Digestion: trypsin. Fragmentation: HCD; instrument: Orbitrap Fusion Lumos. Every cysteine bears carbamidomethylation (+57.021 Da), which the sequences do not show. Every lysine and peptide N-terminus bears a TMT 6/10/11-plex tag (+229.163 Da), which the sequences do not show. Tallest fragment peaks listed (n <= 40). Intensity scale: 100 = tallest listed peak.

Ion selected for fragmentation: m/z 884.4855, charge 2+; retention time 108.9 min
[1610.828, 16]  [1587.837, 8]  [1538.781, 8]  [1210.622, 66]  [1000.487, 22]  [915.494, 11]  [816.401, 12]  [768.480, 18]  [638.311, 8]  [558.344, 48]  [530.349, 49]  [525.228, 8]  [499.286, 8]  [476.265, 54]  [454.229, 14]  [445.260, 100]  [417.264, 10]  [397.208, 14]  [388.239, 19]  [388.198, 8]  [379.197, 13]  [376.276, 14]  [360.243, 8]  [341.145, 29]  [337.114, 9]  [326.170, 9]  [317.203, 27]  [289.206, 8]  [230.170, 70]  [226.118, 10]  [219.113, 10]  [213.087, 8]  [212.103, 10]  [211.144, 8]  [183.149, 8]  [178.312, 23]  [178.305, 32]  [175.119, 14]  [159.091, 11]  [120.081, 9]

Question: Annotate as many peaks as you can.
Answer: 175.119 (y1) | 476.265 (y4) | 816.401 (y7) | 1000.487 (y9) | 1210.622 (y11) | 317.203 (b1) | 388.239 (b2) | 445.260 (b3) | 558.344 (b4) | 768.480 (b6) | 289.206 (a1) | 360.243 (a2) | 417.264 (a3) | 530.349 (a4) | 183.149 (internal IP-CO) | 211.144 (internal IP) | 226.118 (internal PQ) | 341.145 (internal PQD) | 454.229 (internal PQDL) | 525.228 (internal PSPQD) | 638.311 (internal PSPQDL) | 230.170 (whole tag)

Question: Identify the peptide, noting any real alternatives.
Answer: SAGIPLPSPQDLMGR
Conf.: confident, 99%

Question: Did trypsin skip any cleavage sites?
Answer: Zero.